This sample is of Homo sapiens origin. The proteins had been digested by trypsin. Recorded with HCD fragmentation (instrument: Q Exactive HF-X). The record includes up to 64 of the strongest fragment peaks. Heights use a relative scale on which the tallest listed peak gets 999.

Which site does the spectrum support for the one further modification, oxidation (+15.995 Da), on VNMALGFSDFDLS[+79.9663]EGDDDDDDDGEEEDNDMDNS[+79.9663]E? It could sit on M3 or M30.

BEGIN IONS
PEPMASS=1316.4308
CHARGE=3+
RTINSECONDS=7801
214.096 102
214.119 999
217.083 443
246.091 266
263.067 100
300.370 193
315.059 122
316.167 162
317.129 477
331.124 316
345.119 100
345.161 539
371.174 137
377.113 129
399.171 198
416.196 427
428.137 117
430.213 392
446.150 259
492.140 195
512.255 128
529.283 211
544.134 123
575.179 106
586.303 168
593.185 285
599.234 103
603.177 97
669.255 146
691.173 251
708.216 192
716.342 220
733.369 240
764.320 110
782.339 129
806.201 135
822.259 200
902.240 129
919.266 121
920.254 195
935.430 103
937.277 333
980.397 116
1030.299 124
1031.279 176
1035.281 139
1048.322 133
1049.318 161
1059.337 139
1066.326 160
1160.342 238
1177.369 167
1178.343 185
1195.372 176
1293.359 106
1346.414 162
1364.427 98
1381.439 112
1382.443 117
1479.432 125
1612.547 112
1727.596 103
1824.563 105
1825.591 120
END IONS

M30 is the modified position, so the peptide reads VNMALGFSDFDLS[+79.9663]EGDDDDDDDGEEEDNDM[+15.9949]DNS[+79.9663]E. A fit to b3 at 345.161, b4 at 416.196 and y5 at 691.173 is obtained with M30 and not with M3.

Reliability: 95%
Matched peaks: b2 214.119; b3 345.161; internal-NMA 317.129; y2-H3PO4 217.083; b4 416.196; internal-NMAL 430.213; y8-H3PO4 937.277; y3-H3PO4 331.124; y5-H3PO4 593.185; internal-NM 246.091; y4-H3PO4 446.150; y5 691.173; b7 733.369; b7-NH3 716.342; b5 529.283; y7-H3PO4 822.259; b4-NH3 399.171; y7 920.254; internal-DNDM[+15.9949] 492.140; y6-H3PO4 708.216; y10-H3PO4 1195.372; b6 586.303; y9-H3PO4 1066.326; y8 1035.281; y6 806.201; internal-NDM[+15.9949] 377.113; y7-H2O 902.240; b5-NH3 512.255; y12 1479.432; y4 544.134; y2 315.059; y12-H3PO4+i 1382.443; y12-H3PO4 1381.439; y10 1293.359; b9 935.430